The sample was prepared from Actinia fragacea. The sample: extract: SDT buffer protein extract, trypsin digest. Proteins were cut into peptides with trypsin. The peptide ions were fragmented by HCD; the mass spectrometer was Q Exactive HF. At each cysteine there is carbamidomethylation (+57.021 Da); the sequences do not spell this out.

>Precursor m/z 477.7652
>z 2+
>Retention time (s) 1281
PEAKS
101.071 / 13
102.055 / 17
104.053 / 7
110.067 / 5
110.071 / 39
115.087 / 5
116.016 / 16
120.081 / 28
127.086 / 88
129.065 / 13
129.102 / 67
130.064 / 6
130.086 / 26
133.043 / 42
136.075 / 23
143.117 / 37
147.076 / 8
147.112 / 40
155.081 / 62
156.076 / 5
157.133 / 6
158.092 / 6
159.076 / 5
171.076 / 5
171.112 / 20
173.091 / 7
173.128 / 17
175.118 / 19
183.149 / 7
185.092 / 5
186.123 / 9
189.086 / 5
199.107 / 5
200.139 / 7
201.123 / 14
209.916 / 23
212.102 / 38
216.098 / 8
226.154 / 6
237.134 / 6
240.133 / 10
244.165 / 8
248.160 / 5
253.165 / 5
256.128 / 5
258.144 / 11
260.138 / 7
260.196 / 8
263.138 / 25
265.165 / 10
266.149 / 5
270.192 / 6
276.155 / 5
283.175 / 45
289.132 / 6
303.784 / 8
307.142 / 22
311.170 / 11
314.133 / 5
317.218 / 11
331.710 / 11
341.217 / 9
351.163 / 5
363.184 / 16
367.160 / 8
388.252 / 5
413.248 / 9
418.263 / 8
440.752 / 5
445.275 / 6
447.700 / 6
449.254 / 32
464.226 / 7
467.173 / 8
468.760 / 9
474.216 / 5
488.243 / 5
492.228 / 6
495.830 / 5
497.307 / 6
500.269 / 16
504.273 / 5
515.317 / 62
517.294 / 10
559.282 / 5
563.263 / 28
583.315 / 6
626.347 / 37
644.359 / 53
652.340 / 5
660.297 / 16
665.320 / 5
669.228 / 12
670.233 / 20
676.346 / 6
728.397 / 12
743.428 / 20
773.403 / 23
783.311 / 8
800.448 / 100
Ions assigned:
102.055 → immonium E
127.086 → a(2)+
129.102 → y(1)-H2O+
130.086 → y(1)-NH3+
147.112 → y(1)+
155.081 → b(2)+
212.102 → b(3)+
256.128 → PTG internal
260.196 → y(2)+
283.175 → a(4)+
311.170 → b(4)+
317.218 → y(3)+
418.263 → y(4)+
449.254 → y(9)++
468.760 → precursor-H2O++
497.307 → y(5)-H2O+
515.317 → y(5)+
626.347 → y(6)-H2O+
644.359 → y(6)+
743.428 → y(7)+
800.448 → y(8)+
First choice: GPGVEPTGLK
Confidence: 0.99
Modified residues: none
Elemental formula: C42H71N11O14
Theoretical neutral mass: 953.5182 Da
Mass error: -2.5 ppm
Matched intensity: 47%
Bond coverage: 9 of 9
Protein: Filamin-A-like (LOC116305872, A0A6P8IWE9)
Location: 471-480
Observed mass: 953.516 Da
Specificity: one end was not made by the enzyme